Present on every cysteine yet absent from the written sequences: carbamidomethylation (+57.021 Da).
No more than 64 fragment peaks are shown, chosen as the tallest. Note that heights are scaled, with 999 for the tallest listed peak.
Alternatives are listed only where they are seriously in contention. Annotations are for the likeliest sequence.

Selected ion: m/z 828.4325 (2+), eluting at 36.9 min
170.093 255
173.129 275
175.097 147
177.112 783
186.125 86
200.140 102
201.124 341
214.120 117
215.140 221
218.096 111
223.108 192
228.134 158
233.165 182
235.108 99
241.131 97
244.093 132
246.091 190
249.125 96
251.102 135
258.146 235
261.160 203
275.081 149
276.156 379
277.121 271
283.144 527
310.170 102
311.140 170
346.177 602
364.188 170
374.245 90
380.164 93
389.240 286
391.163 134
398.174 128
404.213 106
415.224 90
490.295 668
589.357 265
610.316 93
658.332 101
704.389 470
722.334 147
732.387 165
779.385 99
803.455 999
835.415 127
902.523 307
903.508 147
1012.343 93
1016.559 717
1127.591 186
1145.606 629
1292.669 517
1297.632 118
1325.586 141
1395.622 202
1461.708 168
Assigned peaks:
276.16 y2
389.24 y3
589.36 y5
704.39 y6
803.46 y7
902.52 y8
1016.56 y9
1145.61 y10
1292.67 y11
201.12 b2
364.19 b3
258.15 y2-H2O
1127.59 y10-H2O
346.18 b3-H2O
173.13 a2
186.13 internal NV-CO
214.12 internal NV
215.14 internal TI
223.11 internal SY-CO
244.09 internal EN
249.13 internal FE-CO
251.10 internal SY
277.12 internal FE
283.14 internal YF-CO
311.14 internal YF
380.16 internal SYF-H2O
391.16 internal FEN
398.17 internal SYF
Interpretation: LSYFENVVDVTIEK 99%
PTMs: none
Precursor error: +3.0 ppm
Intensity explained: 63%
Backbone bonds with an ion: 10 of 13
Order not fixed by the main ion series: L1-S2, V10-T11, E13-K14

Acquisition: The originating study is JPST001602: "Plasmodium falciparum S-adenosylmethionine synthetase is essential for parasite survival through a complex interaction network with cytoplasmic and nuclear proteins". Proteolysis: trypsin. The experiment used HCD for fragmentation.